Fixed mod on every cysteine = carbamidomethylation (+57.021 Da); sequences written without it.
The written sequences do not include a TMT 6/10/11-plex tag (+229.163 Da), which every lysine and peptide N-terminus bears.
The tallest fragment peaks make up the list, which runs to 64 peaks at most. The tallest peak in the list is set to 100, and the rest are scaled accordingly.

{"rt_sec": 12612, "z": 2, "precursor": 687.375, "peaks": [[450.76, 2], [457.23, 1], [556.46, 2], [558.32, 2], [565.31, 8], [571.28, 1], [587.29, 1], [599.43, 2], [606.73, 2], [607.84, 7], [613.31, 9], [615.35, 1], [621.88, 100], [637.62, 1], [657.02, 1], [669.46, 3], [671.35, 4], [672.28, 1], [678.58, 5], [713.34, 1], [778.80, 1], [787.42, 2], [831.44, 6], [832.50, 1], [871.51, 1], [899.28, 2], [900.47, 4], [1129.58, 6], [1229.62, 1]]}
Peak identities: 787.42 b5, 1129.58 b8 +IDN, 678.58 prec-H2O 2+
Possible identities: {"NLNSEIDNIL": "90%"}
PTMs: only the fixed ones
Formula: C56[13C]4H101N14[15N]O21
Calculated monoisotopic mass: 1372.7401 Da
Backbone bonds with an ion: 2 of 9
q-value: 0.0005
Source protein: Trifunctional enzyme subunit alpha, mitochondrial (Hadha, Q64428)
Neutral mass: 1372.735 Da
Order not shown by the fragments: N1-E5, I6-N8

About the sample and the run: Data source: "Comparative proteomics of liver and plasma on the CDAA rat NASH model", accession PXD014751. In terms of species, the sample is from Rattus norvegicus. Rats were fed a choline-deficient L-amino acid-defined (CDAA) diet with cholesterol to induce NASH or a choline-supplemented (CSAA) control diet, and liver and plasma were profiled by TMT proteomics at 12 weeks to find fibrosis-predictive plasma biomarkers. Healthy and diseased animals were distributed equally across TMT plexes, and the results were integrated with liver RNA-Seq and histology. Recorded for this sample: strain: Han Wistar (RjHan:WI); time: 12 weeks on diet; diet: CDAA and CSAA animals mixed in one TMT plex. The protease here was trypsin. Fragmentation: CID; instrument: Orbitrap Fusion Lumos. Low-resolution MS/MS; allow 0.5 m/z on fragment masses.